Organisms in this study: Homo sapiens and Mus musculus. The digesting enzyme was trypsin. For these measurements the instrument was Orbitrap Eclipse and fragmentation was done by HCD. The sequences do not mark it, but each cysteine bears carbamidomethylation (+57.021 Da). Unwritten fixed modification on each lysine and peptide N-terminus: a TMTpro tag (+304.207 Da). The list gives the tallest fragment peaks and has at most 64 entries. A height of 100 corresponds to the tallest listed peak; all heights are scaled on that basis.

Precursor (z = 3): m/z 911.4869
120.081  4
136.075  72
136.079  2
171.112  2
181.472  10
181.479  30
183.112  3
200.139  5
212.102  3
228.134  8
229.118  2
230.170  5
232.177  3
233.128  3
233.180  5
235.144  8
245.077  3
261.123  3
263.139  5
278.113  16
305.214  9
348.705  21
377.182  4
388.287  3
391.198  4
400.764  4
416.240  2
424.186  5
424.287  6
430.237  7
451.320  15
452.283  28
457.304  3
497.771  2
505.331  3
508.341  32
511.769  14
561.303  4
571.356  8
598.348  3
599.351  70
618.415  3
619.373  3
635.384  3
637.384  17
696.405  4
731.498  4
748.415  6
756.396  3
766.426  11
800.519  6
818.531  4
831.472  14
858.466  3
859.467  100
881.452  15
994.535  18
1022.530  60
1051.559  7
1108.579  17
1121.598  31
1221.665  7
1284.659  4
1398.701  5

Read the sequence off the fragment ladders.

Given a precursor m/z of 911.4869 and a charge of 3+, the neutral mass equals 2731.439 Da.

Beginning at water plus a proton (19.018), read the y ions from the C-terminus:
y1 451.320: +432.302 = K(+304.21)
y2 508.341: +57.021 = G
y3 637.384: +129.043 = E
y4 766.426: +129.042 = E
y5 881.452: +115.026 = D
y6 994.535: +113.083 = L/I
y7 1051.559: +57.024 = G
y8 1108.579: +57.020 = G
y9 1221.665: +113.086 = L/I
Remainder from the last y ion to MH+: 1510.78 = an open gap

b-ion series, N-terminus onward, starting at 1.007 (a proton):
b1 452.283: +451.276 = F with the terminal +304.21
b2 599.351: +147.068 = F
b3 696.405: +97.054 = P
b4 859.467: +163.062 = Y
b5 1022.530: +163.063 = Y
b6 1121.598: +99.068 = V
b7 1284.659: +163.061 = Y
b8 1398.701: +114.042 = N

b 1398.701 plus y 1221.665 differs from the neutral mass plus two protons by 113.09 = L/I

Matched peptide: FFPYYVYNIIGGLDEEGK. Calculated mass: 2731.439 Da. The masses do not tell L from I, so that choice is not read from the ladders.

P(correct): 99%
Peak assignments: y1+ +K (451.320); y2+ +G (508.341); y3+ +E (637.384); y4+ +E (766.426); y5+ +D (881.452); y6+ +L (994.535); y6++ (497.771); y7+ +G (1051.559); y8+ +G (1108.579); y9+ +I (1221.665); b1+ +F (452.283); b2+ +F (599.351); b3+ +P (696.405); b4+ +Y (859.467); b5+ +Y (1022.530); b6+ +V (1121.598); b7+ +Y (1284.659); b8+ +N (1398.701); y3-H2O+ (619.373); y4-H2O+ (748.415); a1+ (424.287); a2+ (571.356); a4+ (831.472); internal IG (171.112); internal NI-CO (200.139); internal NI (228.134); internal LD (229.118); internal PY-CO (233.128); internal YV-CO (235.144); internal DE (245.077); internal PY (261.123); internal YV (263.139); internal YN (278.113); internal VYN (377.182); internal YNI (391.198); internal PYY (424.186); F immonium (120.081); Y immonium (136.075); whole tag (305.214)